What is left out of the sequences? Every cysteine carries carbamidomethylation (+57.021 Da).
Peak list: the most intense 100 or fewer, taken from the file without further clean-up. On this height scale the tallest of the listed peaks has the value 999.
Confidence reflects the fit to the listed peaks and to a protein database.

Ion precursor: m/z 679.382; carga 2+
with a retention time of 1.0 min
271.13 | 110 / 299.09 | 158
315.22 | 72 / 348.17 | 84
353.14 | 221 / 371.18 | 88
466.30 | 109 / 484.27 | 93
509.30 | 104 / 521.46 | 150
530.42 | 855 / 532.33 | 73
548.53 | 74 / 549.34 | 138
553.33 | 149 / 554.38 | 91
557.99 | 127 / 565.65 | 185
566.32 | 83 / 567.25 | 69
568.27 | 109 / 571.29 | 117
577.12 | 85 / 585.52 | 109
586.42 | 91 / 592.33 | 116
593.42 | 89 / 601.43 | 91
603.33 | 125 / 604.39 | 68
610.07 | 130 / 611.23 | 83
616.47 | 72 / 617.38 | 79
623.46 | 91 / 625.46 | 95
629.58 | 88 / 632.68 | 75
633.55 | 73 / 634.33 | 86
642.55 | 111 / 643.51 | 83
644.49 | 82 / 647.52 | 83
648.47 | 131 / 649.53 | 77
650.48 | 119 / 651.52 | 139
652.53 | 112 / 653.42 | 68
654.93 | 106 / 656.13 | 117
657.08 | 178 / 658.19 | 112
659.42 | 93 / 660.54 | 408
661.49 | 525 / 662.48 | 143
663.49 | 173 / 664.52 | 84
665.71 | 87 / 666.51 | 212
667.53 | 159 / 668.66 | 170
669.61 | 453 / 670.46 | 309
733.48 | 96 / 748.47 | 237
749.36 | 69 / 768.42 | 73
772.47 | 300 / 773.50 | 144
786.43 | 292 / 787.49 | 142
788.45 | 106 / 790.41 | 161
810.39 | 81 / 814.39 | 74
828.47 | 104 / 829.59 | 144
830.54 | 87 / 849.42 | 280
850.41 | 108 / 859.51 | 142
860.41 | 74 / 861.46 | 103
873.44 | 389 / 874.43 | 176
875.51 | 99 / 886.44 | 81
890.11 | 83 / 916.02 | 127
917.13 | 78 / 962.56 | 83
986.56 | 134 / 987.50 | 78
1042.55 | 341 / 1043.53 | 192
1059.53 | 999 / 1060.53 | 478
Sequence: VGAAPLTAFNQIR (prob. 99%)
Modified residues: none
Formula: C61H100N18O17
Theoretical neutral mass: 1356.7514 Da
Backbone bonds with an ion: 6 of 12
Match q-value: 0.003
Precursor neutral mass: 1356.749 Da
Ions assigned:
271.13 → a(4) or y(2)-NH3
299.09 → b(4)
509.30 → b(6)
530.42 → y(9)++ or y(4)
592.33 → b(7)-H2O
601.43 → y(11)++
748.47 → y(6)
749.36 → y(6) iso1
810.39 → b(9)-H2O
828.47 → b(9)
849.42 → y(7)
850.41 → y(7) iso1
962.56 → y(8)
1042.55 → y(9)-NH3 or a(11)
1059.53 → y(9)
1060.53 → y(9) iso1

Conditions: The digesting enzyme was trypsin. Data were collected on LTQ Orbitrap Velos. Fragment masses are of low resolution, good to about 0.5 m/z.